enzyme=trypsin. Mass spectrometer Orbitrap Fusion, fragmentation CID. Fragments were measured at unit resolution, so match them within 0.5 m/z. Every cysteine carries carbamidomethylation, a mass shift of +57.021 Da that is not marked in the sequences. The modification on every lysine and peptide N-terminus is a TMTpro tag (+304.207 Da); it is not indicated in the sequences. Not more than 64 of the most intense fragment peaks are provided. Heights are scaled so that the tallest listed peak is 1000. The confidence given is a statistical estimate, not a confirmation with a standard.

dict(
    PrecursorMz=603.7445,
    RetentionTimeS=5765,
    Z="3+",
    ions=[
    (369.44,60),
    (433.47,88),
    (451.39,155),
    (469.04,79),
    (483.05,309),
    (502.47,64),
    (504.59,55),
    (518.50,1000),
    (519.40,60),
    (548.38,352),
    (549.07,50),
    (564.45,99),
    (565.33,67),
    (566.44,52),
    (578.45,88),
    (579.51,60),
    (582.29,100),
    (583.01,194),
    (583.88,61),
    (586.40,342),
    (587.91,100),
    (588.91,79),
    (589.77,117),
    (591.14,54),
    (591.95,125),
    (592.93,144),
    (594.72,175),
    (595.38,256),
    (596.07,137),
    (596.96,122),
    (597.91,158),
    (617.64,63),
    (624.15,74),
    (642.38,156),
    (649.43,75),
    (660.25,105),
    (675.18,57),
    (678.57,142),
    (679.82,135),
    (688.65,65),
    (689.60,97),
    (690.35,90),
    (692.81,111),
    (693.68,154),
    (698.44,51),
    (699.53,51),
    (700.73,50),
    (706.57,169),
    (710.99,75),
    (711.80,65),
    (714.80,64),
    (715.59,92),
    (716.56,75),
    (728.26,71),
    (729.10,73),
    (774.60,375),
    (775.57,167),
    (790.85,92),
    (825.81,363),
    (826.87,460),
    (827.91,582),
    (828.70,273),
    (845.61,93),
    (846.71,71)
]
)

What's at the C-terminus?
Lysine, written K.

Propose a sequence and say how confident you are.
{"KQVAPLLK": "98%"}

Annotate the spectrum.
518.50 b4++ | 774.60 y4 | 483.05 b3++ | 775.57 y4 M+1 | 597.91 parent-H2O+++ | 451.39 y1 | 679.82 b7++ | 564.45 y2 | 845.61 y5